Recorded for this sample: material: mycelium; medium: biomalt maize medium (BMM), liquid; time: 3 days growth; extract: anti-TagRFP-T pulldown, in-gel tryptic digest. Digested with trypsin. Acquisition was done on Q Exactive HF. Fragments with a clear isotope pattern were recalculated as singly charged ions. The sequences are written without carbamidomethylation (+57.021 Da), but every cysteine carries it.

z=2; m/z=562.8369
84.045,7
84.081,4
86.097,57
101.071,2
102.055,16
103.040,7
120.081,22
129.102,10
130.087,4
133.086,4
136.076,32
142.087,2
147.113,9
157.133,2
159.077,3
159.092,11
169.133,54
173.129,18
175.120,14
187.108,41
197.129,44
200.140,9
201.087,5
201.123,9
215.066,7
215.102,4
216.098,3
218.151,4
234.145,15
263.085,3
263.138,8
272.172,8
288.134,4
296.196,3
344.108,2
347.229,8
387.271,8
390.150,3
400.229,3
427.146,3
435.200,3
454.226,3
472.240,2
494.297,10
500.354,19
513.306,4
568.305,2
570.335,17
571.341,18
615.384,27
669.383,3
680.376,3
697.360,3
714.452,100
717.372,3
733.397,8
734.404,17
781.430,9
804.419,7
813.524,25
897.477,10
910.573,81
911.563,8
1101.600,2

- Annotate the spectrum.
  m/z 175.120: y1 +R
m/z 387.271: y3 +LV
m/z 500.354: y4 +I
m/z 615.384: y5 +D
m/z 714.452: y6 +V
m/z 813.524: y7 +V
m/z 910.573: y8 +P
m/z 215.102: b2 +DV
m/z 187.108: a2
m/z 169.133: internal VP-CO
m/z 197.129: internal VP
m/z 296.196: internal VPV
m/z 86.097: imm(L/I)

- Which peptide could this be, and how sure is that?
  DVPVVDILVR
Match confidence: almost certain

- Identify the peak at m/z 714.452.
  It is y6 at m/z 714.452: the last 6 residues (VDILVR), charge 1+.

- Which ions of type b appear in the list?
  b2.

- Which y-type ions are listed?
  y1, y3, y4, y5, y6, y7 and y8.